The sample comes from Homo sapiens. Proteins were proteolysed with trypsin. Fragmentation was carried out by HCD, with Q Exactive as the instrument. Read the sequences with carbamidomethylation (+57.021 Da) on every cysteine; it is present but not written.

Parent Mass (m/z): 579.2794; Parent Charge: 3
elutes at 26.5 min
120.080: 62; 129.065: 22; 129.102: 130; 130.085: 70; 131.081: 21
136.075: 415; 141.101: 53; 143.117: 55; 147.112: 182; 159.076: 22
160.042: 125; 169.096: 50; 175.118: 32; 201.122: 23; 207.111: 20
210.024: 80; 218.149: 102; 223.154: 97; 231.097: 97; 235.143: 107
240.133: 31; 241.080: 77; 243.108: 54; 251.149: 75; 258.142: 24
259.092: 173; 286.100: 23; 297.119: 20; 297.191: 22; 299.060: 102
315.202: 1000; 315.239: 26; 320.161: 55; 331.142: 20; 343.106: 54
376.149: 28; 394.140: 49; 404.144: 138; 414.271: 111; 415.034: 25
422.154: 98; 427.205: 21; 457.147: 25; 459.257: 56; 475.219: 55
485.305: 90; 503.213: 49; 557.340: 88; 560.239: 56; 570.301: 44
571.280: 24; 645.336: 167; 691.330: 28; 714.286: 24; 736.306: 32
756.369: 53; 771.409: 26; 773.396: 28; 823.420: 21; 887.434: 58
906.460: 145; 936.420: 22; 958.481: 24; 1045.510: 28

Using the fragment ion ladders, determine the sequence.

Neutral precursor mass: 1734.816 Da, from m/z 579.2794 at charge 3+.

Beginning at water plus a proton (19.018), read the y ions from the C-terminus:
y1 147.112: +128.094 = K
y2 218.149: +71.037 = A
y3 315.202: +97.053 = P
y4 414.271: +99.069 = V
y5 485.305: +71.034 = A
y6 645.336: +160.031 = C(+57.02)
y7 773.396: +128.060 = Q
y8 887.434: +114.038 = N
y9 958.481: +71.047 = A
y10 1045.510: +87.029 = S
The gap from the last y ion to the whole peptide (MH+) is 690.31, which corresponds to a stretch that the mass alone does not identify

b series read N-terminus first; origin at a proton (1.007):
b2 259.092: +258.085 = perhaps E + E
b3 422.154: +163.062 = Y
b(n) 691.330: +269.176 = a gap, perhaps L/I + R

These singly charged ions give only part of the sequence: <258.085>Y<269.176>SANQCAVPAK.

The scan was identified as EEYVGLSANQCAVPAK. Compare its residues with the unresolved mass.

258.085 = EE (calculated 258.085)
269.176 = VGL (calculated 269.174)
Its calculated mass is 1734.825 Da, and the precursor gives 1734.816.

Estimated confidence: 99%
Annotation:
129.102,y1-H2O
130.085,y1-NH3
131.081,int(SA-CO)
136.075,Imm-Y
141.101,int(PA-CO)
147.112,y1
159.076,int(SA)
169.096,int(PA)
201.122,y2-NH3
218.149,y2
231.097,a2
240.133,int(GLS-H2O)
241.080,b2-H2O
243.108,int(NQ)
258.142,int(GLS)
259.092,b2
297.191,y3-H2O
315.202,y3
320.161,int(YVG)
331.142,int(CAV)
404.144,b3-H2O
414.271,y4
422.154,b3
485.305,y5
503.213,b4-H2O
560.239,b5-H2O
571.280,y11-NH3(2+)
645.336,y6
691.330,b6
756.369,y7-NH3
773.396,y7
887.434,y8
958.481,y9
1045.510,y10